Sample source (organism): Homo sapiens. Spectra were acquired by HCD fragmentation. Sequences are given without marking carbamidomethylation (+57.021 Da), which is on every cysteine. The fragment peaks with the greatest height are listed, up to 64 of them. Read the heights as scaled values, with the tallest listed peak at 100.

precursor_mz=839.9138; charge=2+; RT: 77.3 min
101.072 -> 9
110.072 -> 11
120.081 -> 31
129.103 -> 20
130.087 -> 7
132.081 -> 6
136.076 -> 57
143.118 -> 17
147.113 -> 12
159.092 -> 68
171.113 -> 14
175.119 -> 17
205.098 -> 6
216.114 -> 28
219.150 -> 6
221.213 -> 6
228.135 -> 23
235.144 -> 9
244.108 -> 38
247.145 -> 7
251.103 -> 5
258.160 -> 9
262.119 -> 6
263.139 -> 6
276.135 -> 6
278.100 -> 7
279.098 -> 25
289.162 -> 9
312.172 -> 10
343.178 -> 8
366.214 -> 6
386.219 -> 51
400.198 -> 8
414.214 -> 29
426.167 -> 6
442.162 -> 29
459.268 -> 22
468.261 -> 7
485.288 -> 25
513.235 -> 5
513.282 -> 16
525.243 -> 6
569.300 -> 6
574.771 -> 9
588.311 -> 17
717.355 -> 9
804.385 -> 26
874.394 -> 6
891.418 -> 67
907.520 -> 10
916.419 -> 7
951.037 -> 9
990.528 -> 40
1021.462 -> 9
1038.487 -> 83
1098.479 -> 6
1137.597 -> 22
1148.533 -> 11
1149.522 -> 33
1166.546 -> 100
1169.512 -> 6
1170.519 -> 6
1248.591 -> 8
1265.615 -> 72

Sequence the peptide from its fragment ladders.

The precursor, m/z 839.9138 with charge state 2+, has neutral mass 1677.813 Da.

y series, C-terminal end first, starting from the mass of water plus a proton (19.018):
y2 289.162: +270.144 = a gap that may be N + R (this step gives no order)
y4 459.268: +170.106 = a gap that may be A + V, or G + L/I (this step gives no order)
y5 588.311: +129.043 = E
y6 717.355: +129.044 = E
y7 804.385: +87.030 = S
y8 891.418: +87.033 = S
y9 1038.487: +147.069 = F
y10 1166.546: +128.059 = Q
y11 1265.615: +99.069 = V
What is left from the last y ion to MH+: 413.21 = residues not identified by this step

b series | from N-terminus | start H+ (1.007):
b2 171.113: +170.106 = a gap that may be A + V, or G + L/I (this step gives no order)
b3 228.135: +57.022 = G
b4 414.214: +186.079 = W
b5 513.282: +99.068 = V

What the steps support is <gap 170.106>GWVQFSSEE<gap 170.106><gap 270.144>; they leave the rest open.

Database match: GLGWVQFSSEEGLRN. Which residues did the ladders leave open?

The gap of 170.106 is GL, calculated 170.106.
The gap of 170.106 is GL, calculated 170.106.
The gap of 270.144 is RN, calculated 270.144.
The whole peptide comes to 1677.811 Da, against 1677.813 measured.

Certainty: near certain, 99%
Peak annotations: {"y(2) +RN": 289.162, "y(4) +GL": 459.268, "y(5) +E": 588.311, "y(6) +E": 717.355, "y(7) +S": 804.385, "y(8) +S": 891.418, "y(9) +F": 1038.487, "y(10) +Q": 1166.546, "y(11) +V": 1265.615, "b(2) +GL": 171.113, "b(3) +G": 228.135, "b(4) +W": 414.214, "b(5) +V": 513.282, "y(8)-NH3": 874.394, "y(9)-NH3": 1021.462, "y(10)-H2O": 1148.533, "y(10)-NH3": 1149.522, "y(10)-H2O(2+)": 574.771, "y(11)-NH3": 1248.591, "a(2)": 143.118, "a(4)": 386.219, "a(5)": 485.288, "int. GW-CO": 216.114, "int. GW": 244.108, "int. QF": 276.135, "int. GWV": 343.178, "Q immonium": 101.072, "F immonium": 120.081, "W immonium": 159.092}